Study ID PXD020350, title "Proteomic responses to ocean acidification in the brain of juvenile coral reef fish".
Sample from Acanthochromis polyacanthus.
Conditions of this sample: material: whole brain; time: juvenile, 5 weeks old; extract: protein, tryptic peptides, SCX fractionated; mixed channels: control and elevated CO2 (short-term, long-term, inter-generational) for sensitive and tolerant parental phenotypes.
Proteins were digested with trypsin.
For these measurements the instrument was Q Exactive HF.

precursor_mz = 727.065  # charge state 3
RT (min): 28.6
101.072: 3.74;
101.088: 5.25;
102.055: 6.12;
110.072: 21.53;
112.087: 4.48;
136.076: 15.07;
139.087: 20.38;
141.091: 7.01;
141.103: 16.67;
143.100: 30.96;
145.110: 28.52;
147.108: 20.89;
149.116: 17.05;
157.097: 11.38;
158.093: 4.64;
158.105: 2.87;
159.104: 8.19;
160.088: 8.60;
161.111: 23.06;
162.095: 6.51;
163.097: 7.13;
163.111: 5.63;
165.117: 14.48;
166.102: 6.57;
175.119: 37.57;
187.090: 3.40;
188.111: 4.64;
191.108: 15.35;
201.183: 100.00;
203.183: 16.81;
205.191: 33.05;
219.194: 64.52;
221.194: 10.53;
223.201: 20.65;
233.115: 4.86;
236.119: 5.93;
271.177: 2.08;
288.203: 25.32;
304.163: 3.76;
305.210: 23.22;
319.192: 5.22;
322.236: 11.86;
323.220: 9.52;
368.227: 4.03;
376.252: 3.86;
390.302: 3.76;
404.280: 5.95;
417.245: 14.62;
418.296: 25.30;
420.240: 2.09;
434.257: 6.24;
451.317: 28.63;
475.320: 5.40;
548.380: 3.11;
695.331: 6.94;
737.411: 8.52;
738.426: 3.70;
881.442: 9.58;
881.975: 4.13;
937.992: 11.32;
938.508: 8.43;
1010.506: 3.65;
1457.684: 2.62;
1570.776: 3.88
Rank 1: (itraq8)-LGFDK(itraq8)ESVYDELR (confidence 99%)
PTMs: an iTRAQ 8-plex tag on the N-terminus and an iTRAQ 8-plex tag on K5
Bond coverage: 8 of 12
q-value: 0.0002
Residues the ladder does not order: F3-D4, K5-E6, S7-V8, Y9-D10
Ion assignments: 175.119 (y1 +R), 288.203 (y2 +L), 417.245 (y3 +E), 695.331 (y5 +YD), 881.442 (y7 +SV), 418.296 (b1 +(itraq8)-L), 475.320 (b2 +G), 737.411 (b4 +FD), 881.975 (b10++), 158.093 (y1-NH3), 271.177 (y2-NH3), 937.992 (b11-NH3++), 390.302 (a1), 102.055 (imm E), 112.087 (imm R-NH3), 136.076 (imm Y), 305.210 (cleaved tag)